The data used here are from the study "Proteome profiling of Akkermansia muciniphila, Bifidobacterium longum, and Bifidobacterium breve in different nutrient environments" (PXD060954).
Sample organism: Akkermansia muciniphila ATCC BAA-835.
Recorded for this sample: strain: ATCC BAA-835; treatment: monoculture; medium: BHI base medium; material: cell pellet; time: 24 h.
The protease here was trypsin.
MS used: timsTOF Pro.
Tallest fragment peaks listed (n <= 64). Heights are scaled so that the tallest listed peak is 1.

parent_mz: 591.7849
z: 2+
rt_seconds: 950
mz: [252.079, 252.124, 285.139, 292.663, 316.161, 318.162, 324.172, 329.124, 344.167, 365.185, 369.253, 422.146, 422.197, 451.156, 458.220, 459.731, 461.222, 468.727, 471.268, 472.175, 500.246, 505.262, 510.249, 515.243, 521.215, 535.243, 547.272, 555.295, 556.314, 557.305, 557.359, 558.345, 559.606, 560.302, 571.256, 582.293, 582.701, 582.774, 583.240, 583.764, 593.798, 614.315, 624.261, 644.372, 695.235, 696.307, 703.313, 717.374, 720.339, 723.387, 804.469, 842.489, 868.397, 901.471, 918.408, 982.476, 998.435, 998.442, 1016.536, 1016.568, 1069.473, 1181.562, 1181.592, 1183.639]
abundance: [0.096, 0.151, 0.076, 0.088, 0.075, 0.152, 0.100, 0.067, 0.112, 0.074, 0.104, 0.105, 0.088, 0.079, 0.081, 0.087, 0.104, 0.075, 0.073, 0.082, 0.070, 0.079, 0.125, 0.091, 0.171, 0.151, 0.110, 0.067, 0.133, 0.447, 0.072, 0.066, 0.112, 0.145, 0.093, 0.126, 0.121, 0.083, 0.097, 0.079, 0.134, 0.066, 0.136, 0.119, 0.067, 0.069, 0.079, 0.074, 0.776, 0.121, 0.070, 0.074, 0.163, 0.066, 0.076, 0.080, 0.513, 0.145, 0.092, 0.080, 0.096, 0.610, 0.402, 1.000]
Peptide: IAMFC(cam)NVEAK
Assignment confidence: 0.90
Calculated mass: 1181.5573 Da
Share of listed intensity explained: 16%
Bonds covered: 4 of 9
Protein: CTP synthase (pyrG, B2ULX0)
Residues: 224-233
Species: Akkermansia muciniphila
Neutral mass: 1181.555 Da
Residues whose order the peaks leave open: M3-F4, N6-K10
Fragment matches:
560.302  y5
720.339  y6
998.442  y8
1069.473  y9
535.243  y9(2+)
703.313  y6-NH3
582.774  parent-H2O(2+)